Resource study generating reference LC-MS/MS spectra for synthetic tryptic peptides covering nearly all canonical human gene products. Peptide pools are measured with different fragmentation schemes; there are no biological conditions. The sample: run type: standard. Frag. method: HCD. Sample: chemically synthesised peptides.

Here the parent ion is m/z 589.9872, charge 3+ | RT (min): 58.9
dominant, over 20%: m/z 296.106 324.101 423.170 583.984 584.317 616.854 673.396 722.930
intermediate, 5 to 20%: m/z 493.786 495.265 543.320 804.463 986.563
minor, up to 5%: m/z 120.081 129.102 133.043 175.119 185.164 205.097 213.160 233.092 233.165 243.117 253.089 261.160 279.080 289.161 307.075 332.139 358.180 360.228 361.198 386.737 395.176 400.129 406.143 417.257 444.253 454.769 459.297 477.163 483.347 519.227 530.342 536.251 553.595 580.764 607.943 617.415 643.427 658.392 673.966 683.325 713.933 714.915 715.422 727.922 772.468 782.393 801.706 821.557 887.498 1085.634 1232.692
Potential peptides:
#1 C(+57.02)YVIFVVDELLKNR, 0.99
Modifications: carbamidomethylation on C1 | Calculated mass: 1766.9389 Da | Precursor error: +0.5 ppm | Share of listed intensity explained: 89% | Backbone bonds with an ion: 13 of 13 | Measured neutral mass: 1766.940 Da | Order not shown by the fragments: none
Peaks accounted for:
* 175.119 = y1
* 289.161 = y2
* 417.257 = y3
* 530.342 = y4
* 643.427 = y5
* 772.468 = y6
* 386.737 = y6^2+
* 887.498 = y7
* 444.253 = y7^2+
* 986.563 = y8
* 493.786 = y8^2+
* 1085.634 = y9
* 543.320 = y9^2+
* 1232.692 = y10
* 616.854 = y10^2+
* 673.396 = y11^2+
* 722.930 = y12^2+
* 804.463 = y13^2+
* 324.101 = b2
* 423.170 = b3
* 536.251 = b4
* 683.325 = b5
* 782.393 = b6
* 133.043 = a1
* 296.106 = a2
* 395.176 = a3
* 583.984 = precursor-18^3+
* 584.317 = precursor-17^3+
* 185.164 = int VI-28
* 213.160 = int VI
* 233.165 = int IF-28
* 261.160 = int IF
* 360.228 = int VIF
* 459.297 = int VIFV
* 120.081 = F immonium